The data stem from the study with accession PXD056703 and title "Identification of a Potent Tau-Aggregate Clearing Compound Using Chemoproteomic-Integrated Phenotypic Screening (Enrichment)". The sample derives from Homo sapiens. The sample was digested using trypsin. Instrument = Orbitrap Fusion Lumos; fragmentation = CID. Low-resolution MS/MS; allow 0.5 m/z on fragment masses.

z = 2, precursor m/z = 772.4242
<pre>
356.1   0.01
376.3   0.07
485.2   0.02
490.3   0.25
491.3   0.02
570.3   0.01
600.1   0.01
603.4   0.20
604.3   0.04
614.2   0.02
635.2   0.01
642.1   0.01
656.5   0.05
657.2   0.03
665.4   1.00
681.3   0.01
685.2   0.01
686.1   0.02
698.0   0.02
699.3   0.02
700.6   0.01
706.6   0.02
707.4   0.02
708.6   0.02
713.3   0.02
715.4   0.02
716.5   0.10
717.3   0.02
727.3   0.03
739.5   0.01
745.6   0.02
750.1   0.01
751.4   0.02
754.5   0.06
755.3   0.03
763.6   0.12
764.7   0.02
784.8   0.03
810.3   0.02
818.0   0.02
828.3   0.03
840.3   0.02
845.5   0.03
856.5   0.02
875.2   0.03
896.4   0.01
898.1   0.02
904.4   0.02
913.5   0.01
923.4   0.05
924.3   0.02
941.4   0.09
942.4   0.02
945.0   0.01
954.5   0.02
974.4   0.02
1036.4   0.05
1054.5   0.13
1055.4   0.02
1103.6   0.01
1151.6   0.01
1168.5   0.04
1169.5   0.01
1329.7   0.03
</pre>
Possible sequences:
1. LTPEEEEILNK[TMT6plex] (confidence 0.99)
Error: -0.4 ppm | Matched intensity: 75% | Source protein: Small ribosomal subunit protein eS8 (RPS8, P62241)
Identified fragments: 376.3 y1; 490.3 y2; 491.3 y2 iso1; 570.3 b5; 603.4 y3; 604.3 y3 iso1; 665.4 y9^2; 699.3 b6; 716.5 y4; 717.3 y4 iso1; 763.6 precursor-H2O^2; 810.3 b7-H2O; 828.3 b7; 845.5 y5; 923.4 b8-H2O; 924.3 b8-H2O iso1; 941.4 b8; 942.4 b8 iso1; 974.4 y6; 1036.4 b9-H2O; 1054.5 b9; 1055.4 b9 iso1; 1168.5 b10; 1169.5 b10 iso1; 1329.7 y9